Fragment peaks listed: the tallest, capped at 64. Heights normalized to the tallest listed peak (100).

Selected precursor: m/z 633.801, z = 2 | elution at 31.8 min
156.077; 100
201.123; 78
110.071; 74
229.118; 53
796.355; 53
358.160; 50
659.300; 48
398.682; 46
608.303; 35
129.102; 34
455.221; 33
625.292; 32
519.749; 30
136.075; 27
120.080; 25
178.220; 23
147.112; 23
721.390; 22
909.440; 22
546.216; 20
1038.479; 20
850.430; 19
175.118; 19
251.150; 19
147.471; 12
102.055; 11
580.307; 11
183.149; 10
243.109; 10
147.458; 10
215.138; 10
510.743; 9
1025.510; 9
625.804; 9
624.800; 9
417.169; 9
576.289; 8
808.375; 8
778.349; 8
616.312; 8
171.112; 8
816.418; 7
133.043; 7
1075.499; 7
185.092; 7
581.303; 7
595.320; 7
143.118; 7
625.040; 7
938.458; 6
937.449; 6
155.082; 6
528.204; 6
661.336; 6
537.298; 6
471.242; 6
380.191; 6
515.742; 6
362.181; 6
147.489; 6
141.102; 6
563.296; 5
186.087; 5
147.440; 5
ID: DIELHLESSSH - 99%
Molecular formula: C53H83N15O21; Calculated mass: 1265.5888 Da; Share of listed intensity explained: 73%; Cleavage: one end was not made by the enzyme
Fragment assignments:
156.077,y1
243.109,y2
417.169,y4
546.216,y5
659.300,y6
796.355,y7
398.682,y7++
909.440,y8
455.221,y8++
1038.479,y9
519.749,y9++
576.289,y10++
229.118,b2
358.160,b3
471.242,b4
608.303,b5
721.390,b6
850.430,b7
937.449,b8
528.204,y5-H2O
778.349,y7-H2O
510.743,y9-H2O++
201.123,a2
580.307,a5
624.800,precursor-H2O++
625.292,precursor-NH3++
251.150,internal-LH
362.181,internal-ELH-H2O
380.191,internal-ELH
102.055,immonium E
110.071,immonium H
581.303,a5 isotope
625.804,precursor-NH3++ isotope
938.458,b8 isotope

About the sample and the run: Spectra were recorded on Orbitrap Fusion ETD using HCD fragmentation. No biological sample was used; the peptides were synthesised.